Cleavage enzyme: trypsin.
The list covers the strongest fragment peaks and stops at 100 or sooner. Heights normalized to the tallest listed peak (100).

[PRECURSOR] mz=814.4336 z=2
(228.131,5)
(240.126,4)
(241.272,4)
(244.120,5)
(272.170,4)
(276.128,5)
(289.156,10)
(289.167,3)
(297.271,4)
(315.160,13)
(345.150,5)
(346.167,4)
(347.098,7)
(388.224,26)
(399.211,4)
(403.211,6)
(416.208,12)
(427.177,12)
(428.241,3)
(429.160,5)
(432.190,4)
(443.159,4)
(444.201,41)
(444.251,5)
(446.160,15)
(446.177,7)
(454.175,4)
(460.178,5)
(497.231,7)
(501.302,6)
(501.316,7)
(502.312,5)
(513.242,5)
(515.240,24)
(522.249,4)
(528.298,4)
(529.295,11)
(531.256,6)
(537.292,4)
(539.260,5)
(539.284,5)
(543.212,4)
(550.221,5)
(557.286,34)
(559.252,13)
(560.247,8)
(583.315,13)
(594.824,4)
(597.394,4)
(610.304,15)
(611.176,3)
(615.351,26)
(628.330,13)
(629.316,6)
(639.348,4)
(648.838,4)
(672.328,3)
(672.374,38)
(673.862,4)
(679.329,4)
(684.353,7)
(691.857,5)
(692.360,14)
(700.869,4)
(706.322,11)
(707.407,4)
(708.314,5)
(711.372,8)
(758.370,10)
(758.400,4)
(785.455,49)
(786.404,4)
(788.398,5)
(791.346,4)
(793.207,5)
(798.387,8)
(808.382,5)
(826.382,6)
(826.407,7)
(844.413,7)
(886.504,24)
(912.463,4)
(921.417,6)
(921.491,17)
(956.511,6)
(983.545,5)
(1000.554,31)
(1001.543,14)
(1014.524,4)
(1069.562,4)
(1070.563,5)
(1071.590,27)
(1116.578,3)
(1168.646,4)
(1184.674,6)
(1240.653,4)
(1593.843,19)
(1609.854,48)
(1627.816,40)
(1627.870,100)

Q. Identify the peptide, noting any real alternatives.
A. LNSELANTLGNLVNR (secure)

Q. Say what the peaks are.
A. y2 = 289.167; y3 = 388.224; y4 = 501.316; y5 = 615.351; y6 = 672.374; y7 = 785.455; y8 = 886.504; y9 = 1000.554; y10 = 1071.590; y11 = 1184.674; y13++ = 700.869; b2 = 228.131; b3 = 315.160; b4 = 444.201; b5 = 557.286; b6 = 628.330; b9 = 956.511; b12 = 1240.653; y9-NH3 = 983.545; y12-NH3++ = 648.838; y13-H2O++ = 691.857; y13-NH3++ = 692.360; b4-NH3 = 427.177; b5-H2O = 539.284; b6-H2O = 610.304; b8-NH3 = 826.382; a4 = 416.208; a5 = 529.295; p = 1627.870